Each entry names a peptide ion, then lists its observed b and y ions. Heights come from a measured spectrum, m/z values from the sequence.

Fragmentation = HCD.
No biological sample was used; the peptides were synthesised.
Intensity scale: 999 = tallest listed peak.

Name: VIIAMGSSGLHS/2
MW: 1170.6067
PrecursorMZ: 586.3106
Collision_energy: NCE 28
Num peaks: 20
106.050 28 y1
213.160 999 b2
243.109 177 y2
326.244 341 b3
356.193 21 y3
388.174 88 y8^2
397.281 274 b4
413.214 62 y4
423.692 10 y9^2
480.234 119 y10^2
500.246 73 y5
528.321 38 b5
536.776 23 y11^2
585.343 11 b6
587.278 111 y6
644.300 623 y7
775.340 595 y8
846.377 737 y9
959.461 742 y10
1072.546 27 y11

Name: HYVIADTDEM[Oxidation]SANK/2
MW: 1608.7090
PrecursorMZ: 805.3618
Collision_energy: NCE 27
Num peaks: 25
147.113 34 y1
261.156 82 y2
301.130 999 b2
400.198 416 b3
419.225 50 y4
513.282 276 b4
566.260 46 y5
584.319 101 b5
605.766 23 y11^2
695.303 67 y6
699.346 85 b6
736.832 61 y13^2
800.394 23 b7
810.330 60 y7
911.378 134 y8
915.421 66 b8
1026.404 208 y9
1044.463 48 b9
1097.442 389 y10
1191.499 33 b10
1210.526 473 y11
1309.594 769 y12
1349.568 25 b12
1463.611 40 b13
1472.657 191 y13

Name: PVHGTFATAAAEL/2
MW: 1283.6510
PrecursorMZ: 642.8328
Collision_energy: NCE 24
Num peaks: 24
132.102 76 y1
197.128 38 b2
261.145 204 y2
332.182 119 y3
334.187 17 b3
391.209 9 b4
403.219 51 y4
406.208 38 b8^2
441.727 355 b9^2
474.256 38 y5
477.246 999 b10^2
492.257 27 b5
512.764 671 b11^2
575.304 26 y6
577.285 694 b12^2
639.325 44 b6
646.341 8 y7
710.362 105 b7
793.409 45 y8
811.410 101 b8
882.447 212 b9
953.484 420 b10
1024.521 503 b11
1153.564 130 b12

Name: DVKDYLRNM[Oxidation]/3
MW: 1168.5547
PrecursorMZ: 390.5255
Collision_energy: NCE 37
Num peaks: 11
166.053 434 y1
215.103 144 b2
280.096 98 y2
343.198 165 b3
436.197 999 y3
445.740 120 b7^2
458.225 504 b4
549.281 427 y4
621.288 116 b5
712.345 95 y5
827.372 149 y6

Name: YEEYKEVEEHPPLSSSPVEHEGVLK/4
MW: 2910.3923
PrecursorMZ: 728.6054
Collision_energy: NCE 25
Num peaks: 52
147.113 165 y1
260.197 56 y2
293.113 204 b2
341.698 133 y6^2
406.219 53 y7^2
416.287 56 y4
422.156 131 b3
493.600 22 y14^3
504.280 348 y9^2
525.951 999 y15^3
545.329 91 y5
547.796 49 y10^2
571.637 85 y16^3
585.219 39 b4
614.651 170 y17^3
634.828 26 y12^2
657.665 17 y18^3
668.788 394 b10^2
682.388 210 y6
690.688 67 y19^3
691.370 59 y13^2
700.997 20 b18^3
713.314 19 b5
717.315 103 b11^2
733.702 94 y20^3
739.896 240 y14^2
744.011 19 b19^3
776.401 108 y21^3
788.422 606 y15^2
789.697 51 b20^3
811.431 252 y7
822.383 27 b13^2
830.755 98 y22^3
832.712 59 b21^3
842.357 33 b6
851.719 44 b22^3
865.899 28 b14^2
873.769 141 y23^3
884.742 151 b23^3
909.415 40 b15^2
910.499 58 y8
916.784 37 y24^3
922.436 117 b24^3
941.425 21 b7
952.931 238 b16^2
1007.552 79 y9
1050.992 39 b18^2
1070.468 70 b8
1100.050 17 y20^2
1115.513 39 b19^2
1199.510 65 b9
1336.569 177 b10

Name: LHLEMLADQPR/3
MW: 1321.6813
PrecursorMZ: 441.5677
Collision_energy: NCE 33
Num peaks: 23
136.589 11 y2^2
175.119 233 y1
200.619 4 y3^2
247.142 11 b4^2
251.150 571 b2
258.132 10 y4^2
272.172 461 y2
293.651 15 y5^2
312.662 9 b5^2
350.193 3 y6^2
364.234 318 b3
369.204 5 b6^2
400.230 756 y3
404.723 3 b7^2
493.277 680 b4
515.257 786 y4
586.294 999 y5
624.317 541 b5
699.378 129 y6
737.401 140 b6
808.439 14 b7
830.419 5 y7
923.466 5 b8